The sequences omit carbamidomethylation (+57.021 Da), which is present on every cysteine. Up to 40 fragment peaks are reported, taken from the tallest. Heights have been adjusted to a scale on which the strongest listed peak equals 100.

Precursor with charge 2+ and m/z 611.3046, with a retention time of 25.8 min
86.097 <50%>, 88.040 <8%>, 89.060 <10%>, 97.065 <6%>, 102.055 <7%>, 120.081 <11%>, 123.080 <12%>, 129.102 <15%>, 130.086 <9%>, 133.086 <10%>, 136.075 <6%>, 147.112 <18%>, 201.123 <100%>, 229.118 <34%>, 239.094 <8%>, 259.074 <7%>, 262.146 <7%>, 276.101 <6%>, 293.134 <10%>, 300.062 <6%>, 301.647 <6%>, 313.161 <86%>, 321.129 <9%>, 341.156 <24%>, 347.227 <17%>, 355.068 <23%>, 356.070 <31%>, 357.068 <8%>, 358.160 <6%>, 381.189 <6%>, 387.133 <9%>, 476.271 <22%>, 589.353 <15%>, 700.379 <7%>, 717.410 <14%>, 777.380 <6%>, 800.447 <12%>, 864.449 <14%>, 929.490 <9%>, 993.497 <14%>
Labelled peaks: a2 at 201.123, immonium L/I at 86.097, b2 at 229.118, y4 at 476.271, y1 at 147.112, y3 at 347.227, y5 at 589.353, y1-H2O at 129.102, y6 at 717.410, y7 at 864.449, y8 at 993.497, y7-CH4SO at 800.447, y8-CH4SO at 929.490, y1-NH3 at 130.086, a1 at 88.040, y6-NH3 at 700.379, immonium E at 102.055, internal-M(ox)Q at 276.101, b3 at 358.160
Peptide: DLEM(ox)QIESLK
Posterior probability: 0.99
Elemental formula: C51H88N12O20S | Monoisotopic mass: 1220.5959 Da | Precursor mass error: -1.0 ppm | Cleavages seen: 7 of 9 | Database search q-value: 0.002 | Precursor neutral mass: 1220.595 Da | Peptide ends: one end was not made by the enzyme | Order taken from the database: D1-L2, S8-L9

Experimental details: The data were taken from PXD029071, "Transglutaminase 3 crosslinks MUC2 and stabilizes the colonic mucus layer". Organism: Mus musculus. The sample: strain: C57BL/6N; material: colonic mucus, MUC2 gel band; genotype: wild type. The protease here was trypsin. Instrument: Q Exactive HF; fragmentation: HCD.